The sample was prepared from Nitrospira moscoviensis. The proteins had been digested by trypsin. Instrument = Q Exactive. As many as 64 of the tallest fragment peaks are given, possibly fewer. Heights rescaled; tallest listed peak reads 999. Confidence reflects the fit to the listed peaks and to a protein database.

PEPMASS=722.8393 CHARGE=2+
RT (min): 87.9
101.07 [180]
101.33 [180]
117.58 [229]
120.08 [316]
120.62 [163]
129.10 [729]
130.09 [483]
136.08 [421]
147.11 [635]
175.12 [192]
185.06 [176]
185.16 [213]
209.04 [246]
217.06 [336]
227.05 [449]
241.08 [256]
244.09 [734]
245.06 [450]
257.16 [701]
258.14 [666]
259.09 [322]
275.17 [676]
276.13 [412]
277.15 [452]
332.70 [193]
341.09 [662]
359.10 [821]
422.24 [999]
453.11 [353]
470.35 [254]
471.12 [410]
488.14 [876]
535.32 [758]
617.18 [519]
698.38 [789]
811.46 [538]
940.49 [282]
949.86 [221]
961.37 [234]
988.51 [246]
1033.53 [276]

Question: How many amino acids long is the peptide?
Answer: The peptide is 11 residues long.

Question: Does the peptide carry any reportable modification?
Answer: Yep: carbamidomethylation on C1.

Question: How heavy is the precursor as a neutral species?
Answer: In daltons, 1443.664, from (m/z − 1.00728) × 2.

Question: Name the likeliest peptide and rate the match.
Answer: C[Carbamidomethyl]TNEELYLFQK, probability 0.99

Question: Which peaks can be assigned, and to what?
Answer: 101.07 is imm Q, 120.08 is imm F, 129.10 is y1-H2O, 130.09 is y1-NH3, 136.08 is imm Y, 147.11 is y1, 241.08 is int. EE-H2O, 244.09 is int. NE, 257.16 is y2-H2O, 258.14 is y2-NH3, 259.09 is int. EE, 275.17 is y2, 276.13 is int. FQ, 277.15 is int. LY, 359.10 is b3-NH3, 422.24 is y3, 488.14 is b4-NH3, 535.32 is y4, 617.18 is b5-NH3, 698.38 is y5, 811.46 is y6, 940.49 is y7

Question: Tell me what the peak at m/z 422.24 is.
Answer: Identity of m/z 422.24: y3 - the last 3 residues (FQK), charge 1+.

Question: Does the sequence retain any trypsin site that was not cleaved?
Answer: No site was missed.

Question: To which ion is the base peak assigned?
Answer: m/z 422.24 is identified as y3, representing the last 3 residues (FQK), charge 1+.